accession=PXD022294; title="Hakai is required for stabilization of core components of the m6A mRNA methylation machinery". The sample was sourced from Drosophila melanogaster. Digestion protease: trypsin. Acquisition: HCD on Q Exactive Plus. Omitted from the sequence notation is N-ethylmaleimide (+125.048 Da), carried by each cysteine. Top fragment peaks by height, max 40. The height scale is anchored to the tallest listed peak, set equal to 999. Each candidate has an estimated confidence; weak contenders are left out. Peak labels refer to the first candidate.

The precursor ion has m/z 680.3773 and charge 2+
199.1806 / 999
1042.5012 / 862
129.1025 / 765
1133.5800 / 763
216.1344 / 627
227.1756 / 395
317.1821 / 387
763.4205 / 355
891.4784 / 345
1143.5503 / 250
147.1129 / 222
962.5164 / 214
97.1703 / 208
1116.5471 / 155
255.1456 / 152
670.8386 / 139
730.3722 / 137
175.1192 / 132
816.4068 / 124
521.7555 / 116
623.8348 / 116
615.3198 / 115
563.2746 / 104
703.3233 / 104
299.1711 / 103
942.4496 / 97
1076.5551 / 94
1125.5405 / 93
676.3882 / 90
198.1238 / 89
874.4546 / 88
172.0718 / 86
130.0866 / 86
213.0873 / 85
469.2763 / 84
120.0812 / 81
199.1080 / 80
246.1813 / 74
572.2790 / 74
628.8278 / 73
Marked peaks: 147.1129 is y1 | 246.1813 is y2 | 676.3882 is y6 | 763.4205 is y7 | 891.4784 is y8 | 962.5164 is y9 | 1076.5551 is y10 | 1133.5800 is y11 | 623.8348 is y12^2 | 227.1756 is b2 | 469.2763 is b5 | 129.1025 is y1-H2O | 130.0866 is y1-NH3 | 874.4546 is y8-NH3 | 1116.5471 is y11-NH3 | 615.3198 is y12-NH3^2 | 199.1806 is a2 | 172.0718 is GN internal
Hits: {"LLGNAQSSTELVK": "almost certain"}
PTMs: none; Precursor error: -0.4 ppm; Matched intensity: 55%; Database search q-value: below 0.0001; Observed mass: 1358.740 Da
Likely interfering peptide: SKTPEIYMAYR, charge 2, m/z 679.84; its peaks: 175.1192 is y1 | 216.1344 is b2 | 317.1821 is b3 | 703.3233 is y5 | 816.4068 is y6 | 1042.5012 is y8 | 1143.5503 is y9